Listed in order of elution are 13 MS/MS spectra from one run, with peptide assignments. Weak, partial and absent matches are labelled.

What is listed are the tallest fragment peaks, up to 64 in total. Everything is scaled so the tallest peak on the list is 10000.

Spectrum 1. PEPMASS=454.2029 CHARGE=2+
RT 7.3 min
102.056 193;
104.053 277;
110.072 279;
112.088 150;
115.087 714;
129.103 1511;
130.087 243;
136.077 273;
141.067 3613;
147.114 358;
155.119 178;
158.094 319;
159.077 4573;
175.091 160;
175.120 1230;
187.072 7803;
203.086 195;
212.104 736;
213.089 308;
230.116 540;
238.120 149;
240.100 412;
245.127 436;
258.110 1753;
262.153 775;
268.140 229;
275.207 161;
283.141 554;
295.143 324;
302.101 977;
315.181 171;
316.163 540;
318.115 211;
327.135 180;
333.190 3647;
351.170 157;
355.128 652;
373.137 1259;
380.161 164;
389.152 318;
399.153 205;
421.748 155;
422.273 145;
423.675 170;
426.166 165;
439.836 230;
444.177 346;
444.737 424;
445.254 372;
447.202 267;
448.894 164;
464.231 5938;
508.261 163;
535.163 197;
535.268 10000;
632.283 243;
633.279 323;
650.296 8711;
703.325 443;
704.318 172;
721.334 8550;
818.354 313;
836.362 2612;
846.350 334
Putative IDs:
1. ADADAMASR (99%)
Elemental formula: C34H58N12O15S; Cleavages seen: 8 of 8; Order not fixed by the main ion series: none
Assigned peaks:
y_5: 535.268
y_6: 650.296
y_7: 721.334
b_2: 187.072
y_4: 464.231
a_2: 159.077
y_3: 333.190
y_8: 836.362
b_3: 258.110
b_4: 373.137
y_1: 175.120
int. DAD: 302.101
y_2: 262.153
b_4-H2O: 355.128
a_3: 230.116
y_3-NH3: 316.163
y_7-H2O: 703.325
y_2-NH3: 245.127
b_3-H2O: 240.100
b_5: 444.177
y_1-NH3: 158.094
int. ADAM: 389.152
y_8-H2O: 818.354
imm. M: 104.053
y_4-NH3: 447.202
y_6-H2O: 632.283
y_5^2: 268.140
int. DAM: 318.115
int. AM: 203.086
y_3-H2O: 315.181
b_5-H2O: 426.166
int. AM-CO: 175.091
imm. R-NH3: 112.088

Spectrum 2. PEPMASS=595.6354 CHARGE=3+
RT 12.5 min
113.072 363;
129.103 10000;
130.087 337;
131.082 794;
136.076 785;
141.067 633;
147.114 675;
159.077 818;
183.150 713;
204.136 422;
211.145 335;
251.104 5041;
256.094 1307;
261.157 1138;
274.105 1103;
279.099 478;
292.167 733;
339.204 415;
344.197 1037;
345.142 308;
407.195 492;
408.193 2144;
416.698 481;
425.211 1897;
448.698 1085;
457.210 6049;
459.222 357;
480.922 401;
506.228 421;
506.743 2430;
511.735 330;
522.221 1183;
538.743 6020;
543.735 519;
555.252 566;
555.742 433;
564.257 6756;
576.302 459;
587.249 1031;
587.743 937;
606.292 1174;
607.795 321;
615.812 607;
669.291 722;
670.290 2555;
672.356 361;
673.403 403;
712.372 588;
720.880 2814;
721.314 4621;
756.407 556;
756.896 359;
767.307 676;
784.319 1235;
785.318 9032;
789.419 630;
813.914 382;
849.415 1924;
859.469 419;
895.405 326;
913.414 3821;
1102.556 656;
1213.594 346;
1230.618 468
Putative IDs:
1. GTDAPIQNEADNGLKNK (99%)
Elemental formula: C73H121N23O29; Cleavages seen: 10 of 16; Order not fixed by the main ion series: G1-T2, N8-E9, A10-D11, N12-K15
Assigned peaks:
y_1-H2O: 129.103
y_13^2: 720.880
b_3-H2O: 256.094
y_2: 261.157
b_3: 274.105
b_2: 159.077
y_2^2: 131.082
y_1: 147.114
y_10: 1102.556
b_2-H2O: 141.067
y_11^2: 615.812
y_13-NH3^2: 712.372
y_14^2: 756.407
y_11: 1230.618
y_8: 859.469
y_6: 673.403
y_15^2: 813.914
y_12^2: 672.356
y_11-NH3: 1213.594
y_1-NH3: 130.087
b_4: 345.142
Looks chimeric with: DYKDFDM[Oxidation]GGK [z=2] - y_2 204.136, b_2 279.099, b_3 407.195, y_4 408.193, b_4 522.221, b_5 669.291, y_6 670.290, b_6 784.319, y_7 785.318, y_8 913.414

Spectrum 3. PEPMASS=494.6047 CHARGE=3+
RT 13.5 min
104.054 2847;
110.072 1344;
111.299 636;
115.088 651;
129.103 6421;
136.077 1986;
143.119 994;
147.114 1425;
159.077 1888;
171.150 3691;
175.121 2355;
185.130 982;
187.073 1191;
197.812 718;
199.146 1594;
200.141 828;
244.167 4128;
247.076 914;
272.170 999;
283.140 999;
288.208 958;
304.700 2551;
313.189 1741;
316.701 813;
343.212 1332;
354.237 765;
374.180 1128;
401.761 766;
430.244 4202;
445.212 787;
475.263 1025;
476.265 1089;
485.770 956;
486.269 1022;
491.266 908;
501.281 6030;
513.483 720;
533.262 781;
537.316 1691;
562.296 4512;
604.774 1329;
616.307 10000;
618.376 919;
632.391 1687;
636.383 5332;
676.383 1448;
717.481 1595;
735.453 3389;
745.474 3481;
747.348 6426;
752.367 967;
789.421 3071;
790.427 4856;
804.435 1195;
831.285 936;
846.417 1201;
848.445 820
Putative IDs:
1. KHTGLVVMDASAPR (99%)
Elemental formula: C63H108N20O19S; Cleavages seen: 9 of 13; Order not fixed by the main ion series: K1-L5
Assigned peaks:
y_6: 616.307
y_7: 747.348
y_5: 501.281
b_6: 636.383
y_4: 430.244
b_7: 735.453
imm. M: 104.054
y_1: 175.121
int. TG: 159.077
b_5: 537.316
imm. H: 110.072
y_3: 343.212
y_8: 846.417
int. DA: 187.073
y_7^2: 374.180
y_2: 272.170
b_6-H2O: 618.376
int. MD: 247.076
b_9^2: 491.266
int. VVMD: 445.212
Looks chimeric with: VVNISGGVSR [z=2] - b_2 199.146, b_3 313.189, y_5 475.263, y_6 562.296, y_8 789.421

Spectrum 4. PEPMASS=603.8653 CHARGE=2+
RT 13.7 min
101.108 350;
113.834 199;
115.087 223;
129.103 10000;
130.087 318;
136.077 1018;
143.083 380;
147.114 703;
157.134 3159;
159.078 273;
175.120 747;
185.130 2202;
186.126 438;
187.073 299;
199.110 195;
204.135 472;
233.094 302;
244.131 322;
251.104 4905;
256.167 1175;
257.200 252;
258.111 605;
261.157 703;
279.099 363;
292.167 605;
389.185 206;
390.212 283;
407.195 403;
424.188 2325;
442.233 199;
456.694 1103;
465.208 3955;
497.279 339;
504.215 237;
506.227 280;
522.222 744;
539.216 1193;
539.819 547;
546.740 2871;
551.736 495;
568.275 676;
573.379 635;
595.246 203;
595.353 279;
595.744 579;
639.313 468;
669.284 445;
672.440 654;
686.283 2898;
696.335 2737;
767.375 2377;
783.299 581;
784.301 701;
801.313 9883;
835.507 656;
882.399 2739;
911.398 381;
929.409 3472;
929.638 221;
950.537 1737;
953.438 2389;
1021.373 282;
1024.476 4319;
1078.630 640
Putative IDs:
1. KKDYVSVVIR (90%)
Elemental formula: C55H95N15O15; Cleavages seen: 6 of 9; Order not fixed by the main ion series: S6-I9
Assigned peaks:
y_8: 950.537
imm. Y: 136.077
y_1: 175.120
y_7: 835.507
y_6: 672.440
y_9: 1078.630
y_5: 573.379
y_9^2: 539.819
a_1: 101.108
prec-NH3^2: 595.353
b_2: 257.200
Looks chimeric with: AIAADAGATYER [z=2] - b_2 185.130, b_3 256.167, b_5 442.233, y_4 568.275, y_5 639.313, y_6 696.335, y_7 767.375, y_8 882.399, y_9 953.438, y_10 1024.476

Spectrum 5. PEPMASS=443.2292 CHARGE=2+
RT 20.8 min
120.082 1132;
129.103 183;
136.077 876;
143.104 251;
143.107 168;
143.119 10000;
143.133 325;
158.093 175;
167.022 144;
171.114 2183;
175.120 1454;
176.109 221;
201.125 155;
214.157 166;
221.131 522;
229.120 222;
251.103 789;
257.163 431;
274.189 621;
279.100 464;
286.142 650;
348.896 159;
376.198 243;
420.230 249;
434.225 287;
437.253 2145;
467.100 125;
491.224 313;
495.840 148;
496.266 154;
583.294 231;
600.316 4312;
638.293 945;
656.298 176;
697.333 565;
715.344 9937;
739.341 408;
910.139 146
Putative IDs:
1. GLDYYVR (99%)
Elemental formula: C41H60N10O12; Cleavages seen: 5 of 6; Order not fixed by the main ion series: G1-L2
Assigned peaks:
a_2: 143.119
y_5: 715.344
y_4: 600.316
b_2: 171.114
y_3: 437.253
y_1: 175.120
imm. Y: 136.077
int. DY-CO: 251.103
b_3: 286.142
y_2: 274.189
y_5-H2O: 697.333
int. DY: 279.100
y_2-NH3: 257.163
prec-H2O^2: 434.225
y_3-NH3: 420.230
y_4-NH3: 583.294
int. LD: 229.120
y_1-NH3: 158.093
int. LD-CO: 201.125

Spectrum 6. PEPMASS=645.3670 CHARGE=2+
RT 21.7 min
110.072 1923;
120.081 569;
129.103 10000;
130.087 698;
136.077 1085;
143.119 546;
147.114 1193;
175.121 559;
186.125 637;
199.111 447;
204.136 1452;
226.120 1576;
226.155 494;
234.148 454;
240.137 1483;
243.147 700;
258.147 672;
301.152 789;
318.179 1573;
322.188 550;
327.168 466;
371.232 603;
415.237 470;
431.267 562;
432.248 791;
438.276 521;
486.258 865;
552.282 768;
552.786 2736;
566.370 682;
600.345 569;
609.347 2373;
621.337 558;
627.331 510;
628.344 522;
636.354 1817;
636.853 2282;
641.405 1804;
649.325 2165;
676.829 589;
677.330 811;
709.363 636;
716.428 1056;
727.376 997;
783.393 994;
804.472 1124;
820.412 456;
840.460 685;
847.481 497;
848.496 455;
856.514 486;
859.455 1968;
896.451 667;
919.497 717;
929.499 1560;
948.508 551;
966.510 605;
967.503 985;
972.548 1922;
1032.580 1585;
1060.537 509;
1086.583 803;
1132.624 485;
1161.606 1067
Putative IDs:
1. KELDYPLLNKG (90%)
Elemental formula: C59H96N14O18; Cleavages seen: 7 of 10; Order not fixed by the main ion series: K1-E2, P6-L7, K10-G11
Assigned peaks:
prec-NH3^2: 636.853
b_5: 649.325
b_7: 859.455
b_8: 972.548
prec-H2O^2: 636.354
y_6: 641.405
y_9: 1032.580
y_3: 318.179
b_2-H2O: 240.137
y_2: 204.136
y_7: 804.472
imm. Y: 136.077
b_4: 486.258
b_9: 1086.583
y_3-NH3: 301.152
y_8: 919.497
int. PLLNK: 566.370
b_2: 258.147
y_2-H2O: 186.125
b_3: 371.232
y_4: 431.267
int. PLLN: 438.276
Looks chimeric with: KAPTQGSGITANVYEMPKEAVEEK [z=4] - y_1 147.114, b_8 727.376, b_9 840.460, y_8 929.499, y_9 1060.537

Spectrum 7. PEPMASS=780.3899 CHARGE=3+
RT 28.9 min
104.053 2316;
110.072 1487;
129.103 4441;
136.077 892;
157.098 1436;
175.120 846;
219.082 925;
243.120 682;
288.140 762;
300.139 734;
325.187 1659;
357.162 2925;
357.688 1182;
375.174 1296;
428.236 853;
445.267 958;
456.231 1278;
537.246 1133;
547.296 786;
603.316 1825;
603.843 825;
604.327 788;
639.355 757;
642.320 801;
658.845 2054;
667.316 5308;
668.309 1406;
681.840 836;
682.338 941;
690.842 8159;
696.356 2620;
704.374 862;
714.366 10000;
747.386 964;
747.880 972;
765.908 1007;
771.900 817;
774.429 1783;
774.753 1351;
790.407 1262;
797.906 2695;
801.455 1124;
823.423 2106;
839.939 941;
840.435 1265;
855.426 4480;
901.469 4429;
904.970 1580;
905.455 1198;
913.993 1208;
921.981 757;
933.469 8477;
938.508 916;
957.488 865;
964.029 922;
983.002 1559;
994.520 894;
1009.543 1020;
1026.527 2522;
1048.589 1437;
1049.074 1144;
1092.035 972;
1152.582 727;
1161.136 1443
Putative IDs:
1. GVMSVGVDTLPPLPM[Oxidation]DPGDRNR (99%)
Elemental formula: C98H163N29O33S2; Cleavages seen: 14 of 21; Order not fixed by the main ion series: G1-V2, P12-L13, P14-D16, P17-D19, R20-N21
Assigned peaks:
y_6: 714.366
y_17^2: 933.469
y_12^2: 690.842
int. PPLPM[Oxidation]D: 667.316
y_15^2: 855.426
a_2: 129.103
y_17-CH4SO^2: 901.469
b_4-H2O: 357.162
y_14^2: 797.906
y_6-H2O: 696.356
y_19^2: 1026.527
imm. M: 104.053
y_15-CH4SO^2: 823.423
y_12-CH4SO^2: 658.845
y_16^2: 904.970
y_18^2: 983.002
b_2: 157.098
b_4: 375.174
b_5-H2O: 456.231
y_6^2: 357.688
y_9^2: 537.246
y_14-CH4SO^2: 765.908
y_20^2: 1092.035
y_13^2: 747.386
y_3: 445.267
y_12-NH3^2: 682.338
int. MS: 219.082
y_19-CH4SO^2: 994.520
y_3-NH3: 428.236
y_1: 175.120
y_12-H2O^2: 681.840
y_11^2: 642.320
b_3: 288.140

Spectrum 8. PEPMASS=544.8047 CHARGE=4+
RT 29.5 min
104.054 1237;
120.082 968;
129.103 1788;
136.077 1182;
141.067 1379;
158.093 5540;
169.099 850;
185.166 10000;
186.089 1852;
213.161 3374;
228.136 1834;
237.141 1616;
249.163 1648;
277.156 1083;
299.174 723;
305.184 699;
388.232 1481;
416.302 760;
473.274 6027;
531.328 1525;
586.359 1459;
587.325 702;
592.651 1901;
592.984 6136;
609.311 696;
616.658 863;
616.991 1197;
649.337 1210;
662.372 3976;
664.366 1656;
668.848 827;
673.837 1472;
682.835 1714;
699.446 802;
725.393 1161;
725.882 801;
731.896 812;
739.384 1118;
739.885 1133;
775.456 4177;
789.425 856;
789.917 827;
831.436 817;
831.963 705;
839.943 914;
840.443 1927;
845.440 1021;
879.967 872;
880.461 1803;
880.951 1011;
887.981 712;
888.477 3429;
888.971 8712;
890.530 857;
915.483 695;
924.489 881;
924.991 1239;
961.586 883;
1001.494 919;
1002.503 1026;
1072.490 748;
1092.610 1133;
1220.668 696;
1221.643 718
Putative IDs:
1. IYTEGPKHGFSFIILPAASK (90%)
Elemental formula: C104H158N24O27; Cleavages seen: 8 of 19; Order not fixed by the main ion series: I1-Y2, T3-K7, H8-S11, P16-A17, A18-K20
Assigned peaks:
y_5: 473.274
y_5-H2O^2: 228.136
y_1-H2O: 129.103
b_12^2: 682.835
a_2: 249.163
y_5^2: 237.141
b_12-H2O^2: 673.837
y_6: 586.359
imm. Y: 136.077
b_13^2 iso1: 739.885
b_13^2: 739.384
b_2: 277.156
imm. F: 120.082
b_7: 789.425
y_7: 699.446
y_3: 305.184
b_11^2: 609.311
Looks chimeric with: VLNAPTDNKEMAIIMDRIK [z=4] - b_2 213.161, y_3 416.302, y_4 531.328, y_5 662.372, y_6 775.456

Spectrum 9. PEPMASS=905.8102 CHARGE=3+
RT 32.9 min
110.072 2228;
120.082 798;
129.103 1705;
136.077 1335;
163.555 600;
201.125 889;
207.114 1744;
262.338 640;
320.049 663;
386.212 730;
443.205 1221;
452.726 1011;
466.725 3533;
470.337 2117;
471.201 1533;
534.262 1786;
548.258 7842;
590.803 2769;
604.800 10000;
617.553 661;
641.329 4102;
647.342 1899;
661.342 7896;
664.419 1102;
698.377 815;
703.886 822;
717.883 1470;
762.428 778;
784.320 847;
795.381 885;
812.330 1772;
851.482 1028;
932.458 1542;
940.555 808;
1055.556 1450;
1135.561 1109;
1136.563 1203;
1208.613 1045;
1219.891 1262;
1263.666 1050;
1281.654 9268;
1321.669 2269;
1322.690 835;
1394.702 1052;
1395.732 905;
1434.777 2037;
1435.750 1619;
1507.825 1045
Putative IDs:
1. FEGHPNLHYLLLPEDFEGHPLIK (90%)
Elemental formula: C129H187N31O34; Cleavages seen: 10 of 22; Order not fixed by the main ion series: F1-H4, P5-L7, P13-E14, D15-E17, G18-H19, P20-K23
Assigned peaks:
b_10^2: 604.800
y_11: 1281.654
b_11^2: 661.342
b_9^2: 548.258
y_11^2: 641.329
b_8^2: 466.725
b_11: 1321.669
imm. H: 110.072
y_4: 470.337
y_1-H2O: 129.103
b_4: 471.201
b_12^2: 717.883
y_9: 1055.556
imm. Y: 136.077
a_4: 443.205
y_6: 664.419
y_13: 1507.825
b_7: 795.381
imm. F: 120.082

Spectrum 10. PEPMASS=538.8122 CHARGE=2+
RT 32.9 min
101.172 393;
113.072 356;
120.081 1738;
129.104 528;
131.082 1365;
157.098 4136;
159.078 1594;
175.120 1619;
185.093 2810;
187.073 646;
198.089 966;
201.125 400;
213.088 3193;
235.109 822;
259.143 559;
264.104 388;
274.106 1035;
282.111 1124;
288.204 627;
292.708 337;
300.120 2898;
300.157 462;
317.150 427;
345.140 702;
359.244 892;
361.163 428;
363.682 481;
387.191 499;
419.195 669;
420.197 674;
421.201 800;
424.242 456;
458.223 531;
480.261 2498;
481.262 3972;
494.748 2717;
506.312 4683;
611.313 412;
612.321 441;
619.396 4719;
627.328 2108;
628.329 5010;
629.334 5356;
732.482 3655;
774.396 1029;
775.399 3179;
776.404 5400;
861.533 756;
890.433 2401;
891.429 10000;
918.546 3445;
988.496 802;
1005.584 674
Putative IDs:
1. ASGELLFALR (99%)
Elemental formula: C49H81N13O14; Cleavages seen: 9 of 9; Order not fixed by the main ion series: none
Assigned peaks:
y_5: 619.396
y_4: 506.312
y_6: 732.482
y_8: 918.546
imm. F: 120.081
y_1: 175.120
b_2: 159.078
a_2: 131.082
int. SGE: 274.106
b_3-H2O: 198.089
y_3: 359.244
y_7: 861.533
b_4: 345.140
y_9: 1005.584
y_2: 288.204
b_5: 458.223
int. SGEL: 387.191
int. GEL: 300.157
a_4: 317.150
Looks chimeric with: SPDFFGFTR [z=2] - b_2 185.093, b_3 300.120, y_4 480.261, y_5 627.328, y_6 774.396

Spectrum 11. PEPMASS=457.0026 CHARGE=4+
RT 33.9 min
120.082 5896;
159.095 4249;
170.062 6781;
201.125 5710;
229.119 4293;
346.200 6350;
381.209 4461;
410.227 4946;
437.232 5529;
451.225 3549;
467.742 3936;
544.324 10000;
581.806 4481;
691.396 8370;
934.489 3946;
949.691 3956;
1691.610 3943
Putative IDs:
1. WLHLIDLDGAFSGKPR (90%)
Elemental formula: C85H129N23O22; Cleavages seen: 6 of 15; Order not fixed by the main ion series: W1-H3, D6-L7, G9-A10, S12-R16
Assigned peaks:
y_5: 544.324
y_6: 691.396
y_6^2: 346.200
imm. F: 120.082
int. ID-CO: 201.125
b_3: 437.232
y_8^2: 410.227
y_11^2: 581.806
int. ID: 229.119
imm. W: 159.095
y_9: 934.489
y_9^2: 467.742

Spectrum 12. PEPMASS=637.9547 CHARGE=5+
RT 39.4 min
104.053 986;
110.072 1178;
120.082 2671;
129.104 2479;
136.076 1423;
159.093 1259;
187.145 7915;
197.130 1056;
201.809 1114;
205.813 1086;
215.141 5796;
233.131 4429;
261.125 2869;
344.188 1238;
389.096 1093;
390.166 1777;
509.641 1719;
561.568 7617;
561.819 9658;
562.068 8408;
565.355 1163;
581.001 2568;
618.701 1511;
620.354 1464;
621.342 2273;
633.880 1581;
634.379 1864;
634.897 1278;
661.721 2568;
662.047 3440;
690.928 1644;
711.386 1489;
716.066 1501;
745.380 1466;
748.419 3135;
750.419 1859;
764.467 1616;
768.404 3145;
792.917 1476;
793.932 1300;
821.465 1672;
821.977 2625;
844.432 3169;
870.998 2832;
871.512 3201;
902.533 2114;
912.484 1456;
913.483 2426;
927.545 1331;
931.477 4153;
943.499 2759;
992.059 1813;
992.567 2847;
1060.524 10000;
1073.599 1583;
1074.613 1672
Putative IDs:
1. GLKIEMDGVPYEIVDFLHVKPGKGGAFIR (90%)
Elemental formula: C148H233N37O39S; Cleavages seen: 12 of 28; Order not fixed by the main ion series: G1-G8, F16-L17, V19-K20, P21-K23, G24-R29
Assigned peaks:
b_8: 844.432
y_20^3: 748.419
y_18^2 iso1: 992.567
y_16^2: 870.998
b_9: 943.499
imm. F: 120.082
y_16^3: 581.001
y_18^3: 661.721
y_9: 902.533
y_12^2 iso1: 634.379
y_18^2: 992.059
int. PYE: 390.166
y_14^3: 509.641
y_15^2: 821.465
y_19^2: 1073.599
y_12^2: 633.880
y_17^3: 618.701
y_19^3: 716.066
y_6: 620.354
imm. Y: 136.076
y_17^2: 927.545
imm. H: 110.072
y_11^2: 565.355
imm. M: 104.053

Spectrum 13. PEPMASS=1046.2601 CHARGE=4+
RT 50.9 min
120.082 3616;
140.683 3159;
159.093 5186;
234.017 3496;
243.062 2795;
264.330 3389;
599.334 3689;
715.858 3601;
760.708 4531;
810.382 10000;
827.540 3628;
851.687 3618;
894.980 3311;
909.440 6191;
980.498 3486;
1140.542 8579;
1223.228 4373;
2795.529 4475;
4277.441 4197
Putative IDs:
1. RIQEKTDTFPDAESVAAYDAAWAAFFTAQAVGGTSDFAR (60%)
Assigned peaks:
y_8: 810.382
b_21^2: 1140.542
y_9: 909.440
imm. W: 159.093
b_21^3: 760.708
imm. F: 120.082
y_10: 980.498

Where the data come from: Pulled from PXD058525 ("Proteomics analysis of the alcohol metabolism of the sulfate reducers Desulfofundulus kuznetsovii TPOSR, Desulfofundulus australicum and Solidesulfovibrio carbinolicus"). Cleavage enzyme: trypsin. For these measurements the instrument was Orbitrap Exploris 480 and fragmentation was done by HCD.